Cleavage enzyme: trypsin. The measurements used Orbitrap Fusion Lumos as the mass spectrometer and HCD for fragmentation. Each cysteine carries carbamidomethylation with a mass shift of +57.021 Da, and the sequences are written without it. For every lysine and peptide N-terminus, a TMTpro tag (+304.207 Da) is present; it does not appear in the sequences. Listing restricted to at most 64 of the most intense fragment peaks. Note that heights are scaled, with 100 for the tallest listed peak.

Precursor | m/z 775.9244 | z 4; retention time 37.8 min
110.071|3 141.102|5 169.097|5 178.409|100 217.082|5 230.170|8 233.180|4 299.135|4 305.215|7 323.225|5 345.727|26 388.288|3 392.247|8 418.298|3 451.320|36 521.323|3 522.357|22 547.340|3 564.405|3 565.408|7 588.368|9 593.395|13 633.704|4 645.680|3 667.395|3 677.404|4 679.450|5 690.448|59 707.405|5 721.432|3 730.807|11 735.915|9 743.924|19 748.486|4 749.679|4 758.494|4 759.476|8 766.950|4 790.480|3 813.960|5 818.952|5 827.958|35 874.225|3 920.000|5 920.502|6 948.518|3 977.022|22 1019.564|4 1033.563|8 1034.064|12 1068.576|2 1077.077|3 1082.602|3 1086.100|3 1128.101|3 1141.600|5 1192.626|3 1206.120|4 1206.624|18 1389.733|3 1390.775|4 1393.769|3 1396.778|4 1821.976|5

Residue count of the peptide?
Peptide length = 26 residues.

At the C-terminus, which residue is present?
It is lysine (K).

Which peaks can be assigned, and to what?
y(1) +K 451.320; y(2) +A 522.357; y(3) +A 593.395; y(4) +P 690.448; y(4)++ 345.727; b(1) +S 392.247; b(3) +PV 588.368; b(7)++ 521.323; b(11)++ 707.405; b(12)++ +G 735.915; b(14)++ +PS 827.958; b(16)++ +PS 920.000; b(18)++ +GG 977.022; b(19)++ +L 1033.563; b(20)++ +S 1077.077; b(21)++ +E 1141.600; b(22)++ +E 1206.120; b(11)-NH3 1396.778; b(14)-H2O++ 818.952; b(16)-NH3 1821.976; b(20)-NH3++ 1068.576; int. PA-CO 141.102; int. PA 169.097; int. SE 217.082; int. PSGG 299.135; intact tag 305.215; b(16)++ iso1 920.502; b(19)++ iso1 1034.064

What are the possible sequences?
- SPVPSLRPSSTGPSPSGGLSEEPAAK (firm)

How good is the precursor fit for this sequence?
Calculated m/z: 775.9247; error: -0.4 ppm.

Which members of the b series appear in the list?
b1, b3, b7, b11, b12, b14, b16, b18, b19, b20, b21 and b22.

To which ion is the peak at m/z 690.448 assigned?
Ion: y(4). m/z: 690.448. Corresponds to the last 4 residues (PAAK), charge 1+.